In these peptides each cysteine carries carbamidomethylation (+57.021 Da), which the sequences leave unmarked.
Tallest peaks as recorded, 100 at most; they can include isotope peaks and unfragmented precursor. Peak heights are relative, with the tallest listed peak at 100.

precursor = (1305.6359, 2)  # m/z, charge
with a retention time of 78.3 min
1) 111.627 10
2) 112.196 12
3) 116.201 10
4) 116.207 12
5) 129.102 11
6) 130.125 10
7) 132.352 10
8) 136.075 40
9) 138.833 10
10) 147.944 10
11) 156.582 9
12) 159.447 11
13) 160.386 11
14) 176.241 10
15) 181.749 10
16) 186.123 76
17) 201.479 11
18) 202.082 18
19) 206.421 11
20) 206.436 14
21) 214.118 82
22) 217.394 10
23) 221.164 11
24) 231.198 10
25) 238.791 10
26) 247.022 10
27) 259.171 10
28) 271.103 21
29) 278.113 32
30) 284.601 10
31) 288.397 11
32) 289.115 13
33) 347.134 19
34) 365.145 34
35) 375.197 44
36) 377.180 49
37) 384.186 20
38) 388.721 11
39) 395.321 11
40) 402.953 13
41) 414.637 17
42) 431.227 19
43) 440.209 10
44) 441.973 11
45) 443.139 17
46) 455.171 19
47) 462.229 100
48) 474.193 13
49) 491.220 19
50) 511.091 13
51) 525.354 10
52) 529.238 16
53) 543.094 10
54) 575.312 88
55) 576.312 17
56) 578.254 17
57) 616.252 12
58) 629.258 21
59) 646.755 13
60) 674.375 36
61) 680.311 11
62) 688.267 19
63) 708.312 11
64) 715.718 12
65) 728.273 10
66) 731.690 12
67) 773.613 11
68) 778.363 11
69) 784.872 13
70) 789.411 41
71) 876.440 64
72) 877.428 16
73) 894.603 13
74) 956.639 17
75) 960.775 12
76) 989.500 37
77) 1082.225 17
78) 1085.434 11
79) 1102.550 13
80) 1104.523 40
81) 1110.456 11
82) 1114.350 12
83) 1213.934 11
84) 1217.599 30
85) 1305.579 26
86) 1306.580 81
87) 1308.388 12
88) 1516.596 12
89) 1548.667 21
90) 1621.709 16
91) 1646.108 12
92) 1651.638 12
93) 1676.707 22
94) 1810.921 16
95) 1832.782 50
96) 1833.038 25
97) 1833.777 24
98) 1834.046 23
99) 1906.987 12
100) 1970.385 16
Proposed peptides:
- NVYNSSIGVQSDEIDLSDVLSGNGK - 0.98
Chemical formula: C109H176N30O44
Monoisotopic mass: 2609.2457 Da
Intensity explained: 39%
Backbone bonds with an ion: 12 of 24
Source protein: Dual E2 ubiquitin-conjugating enzyme/E3 ubiquitin-protein ligase BIRC6 (BIRC6, Q9NR09)
Protein positions: 1519-1543
Neutral mass: 2609.257 Da
Order not shown by the fragments: N1-V2, S6-I7, G8-D15, G22-K25
Fragment assignments: 129.102 y1-H2O; 136.075 immonium Y; 186.123 a2; 214.118 b2; 271.103 int(NSS-H2O); 289.115 int(NSS); 347.134 int(YNS-H2O); 365.145 int(YNS); 375.197 y4; 377.180 b3; 462.229 y5; 474.193 b4-NH3; 491.220 b4; 575.312 y6; 576.312 y6 isotope; 578.254 b5; 674.375 y7; 778.363 b7; 789.411 y8; 876.440 y9; 1621.709 b15

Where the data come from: Source organism: Homo sapiens. Recorded for this sample: clinical group: histologically normal; time: adult; material: CD8+ T cells; extract: basic reversed-phase peptide fractionation; method: basic reversed-phase fractionation, LTQ Orbitrap Elite; fraction: 13. The peptides result from digestion with trypsin. Fragmentation technique: HCD.